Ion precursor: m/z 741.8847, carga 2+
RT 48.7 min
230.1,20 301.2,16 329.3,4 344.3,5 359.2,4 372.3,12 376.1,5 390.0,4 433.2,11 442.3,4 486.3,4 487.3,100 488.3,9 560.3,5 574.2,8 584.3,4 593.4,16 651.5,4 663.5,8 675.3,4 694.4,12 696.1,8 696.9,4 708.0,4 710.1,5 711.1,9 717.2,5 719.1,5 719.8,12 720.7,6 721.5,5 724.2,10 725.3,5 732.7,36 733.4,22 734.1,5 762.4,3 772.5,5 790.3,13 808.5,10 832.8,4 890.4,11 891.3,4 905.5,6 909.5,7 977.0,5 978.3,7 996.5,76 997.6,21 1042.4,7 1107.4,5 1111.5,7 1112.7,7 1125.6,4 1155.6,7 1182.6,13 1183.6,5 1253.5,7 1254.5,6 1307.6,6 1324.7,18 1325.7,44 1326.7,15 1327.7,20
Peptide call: (tmt)-AADSTSQC(cam)GK(tmt)
Posterior probability: 0.99
Mods: a TMT 6/10/11-plex tag on the N-terminus, carbamidomethylation on C8 and a TMT 6/10/11-plex tag on K10
Precursor error: -0.1 ppm
Matched intensity: 53%
Source protein: Activating transcription factor 7-interacting protein 1 (ATF7IP, Q6VMQ6)
Observed mass: 1481.755 Da
Annotated peaks:
| m/z | ion |
|---|---|
| 433.2 | y2 +GK(tmt) |
| 593.4 | y3 +C(cam) |
| 808.5 | y5 +SQ |
| 909.5 | y6 +T |
| 996.5 | y7 +S |
| 1111.5 | y8 +D |
| 1182.6 | y9 +A |
| 301.2 | b1 +(tmt)-A |
| 372.3 | b2 +A |
| 487.3 | b3 +D |
| 574.2 | b4 +S |
| 675.3 | b5 +T |
| 762.4 | b6 +S |
| 890.4 | b7 +Q |
| 1107.4 | b9 +C(cam)G |
| 790.3 | y5-H2O |
| 344.3 | a2 |
| 732.7 | prec-H2O^2 |
| 488.3 | b3+i |
| 891.3 | b7+i |
| 997.6 | y7+i |
| 1183.6 | y9+i |

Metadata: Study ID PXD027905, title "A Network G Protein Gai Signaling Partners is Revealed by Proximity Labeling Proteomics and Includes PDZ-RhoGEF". Species of origin: Homo sapiens. The proteins were cleaved with trypsin. Measured on Orbitrap Fusion (CID). Fragments were measured at unit resolution, so match them within 0.5 m/z.